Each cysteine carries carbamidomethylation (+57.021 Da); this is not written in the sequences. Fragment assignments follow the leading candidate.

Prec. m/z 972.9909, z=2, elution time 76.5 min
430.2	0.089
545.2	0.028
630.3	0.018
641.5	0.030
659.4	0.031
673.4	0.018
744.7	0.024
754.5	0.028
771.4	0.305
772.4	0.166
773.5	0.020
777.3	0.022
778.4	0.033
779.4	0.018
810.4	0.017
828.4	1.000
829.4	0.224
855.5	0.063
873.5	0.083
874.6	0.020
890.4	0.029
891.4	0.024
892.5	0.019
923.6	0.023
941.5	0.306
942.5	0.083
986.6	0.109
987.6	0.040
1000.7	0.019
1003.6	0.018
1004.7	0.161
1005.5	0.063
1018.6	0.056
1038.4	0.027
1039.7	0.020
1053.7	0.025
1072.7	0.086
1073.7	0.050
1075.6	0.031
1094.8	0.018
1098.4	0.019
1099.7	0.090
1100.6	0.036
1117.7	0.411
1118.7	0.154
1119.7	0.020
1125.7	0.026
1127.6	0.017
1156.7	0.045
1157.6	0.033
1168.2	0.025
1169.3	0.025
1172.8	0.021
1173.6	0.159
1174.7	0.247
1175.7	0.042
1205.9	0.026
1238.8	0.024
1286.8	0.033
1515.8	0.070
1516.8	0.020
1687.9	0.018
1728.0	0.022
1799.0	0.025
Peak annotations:
y4+	430.2
y5+	545.2
b6-H2O+	641.5
b6+	659.4
b7-H2O+	754.5
y7+	771.4
y8-H2O+	810.4
y8+	828.4
y8+ M+1	829.4
b8-H2O+	855.5
b8+	873.5
b8+ M+1	874.6
y9-H2O+	923.6
y9+	941.5
y9+ M+1	942.5
b9-H2O+	986.6
b9-H2O+ M+1	987.6
b9+	1004.7
b9+ M+1	1005.5
y10+	1072.7
y10+ M+1	1073.7
b10-H2O+	1099.7
b10-H2O+ M+1	1100.6
b10+	1117.7
b10+ M+1	1118.7
y11+	1173.6
b11+	1174.7
b11+ M+1	1175.7
y12+	1286.8
b14+	1515.8
b14+ M+1	1516.8
b16+	1728.0
b17+	1799.0
Candidate sequences:
1) MVVTDLITMLGPEDPDAK [99%]
Chemical formula: C84H141N19O29S2 | Calculated monoisotopic mass: 1943.9584 Da | Precursor mass error: +4.5 ppm | Backbone bonds with an ion: 10 of 17 | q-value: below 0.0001 | Order not fixed by the main ion series: M1-L6, P12-E13, P15-D16

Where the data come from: Material from Cutibacterium granulosum DSM 20700 was analysed. Enzymatic digestion was performed using trypsin. Instrument: Orbitrap Fusion Lumos, CID. MS2 resolution: low (0.5 m/z tolerance).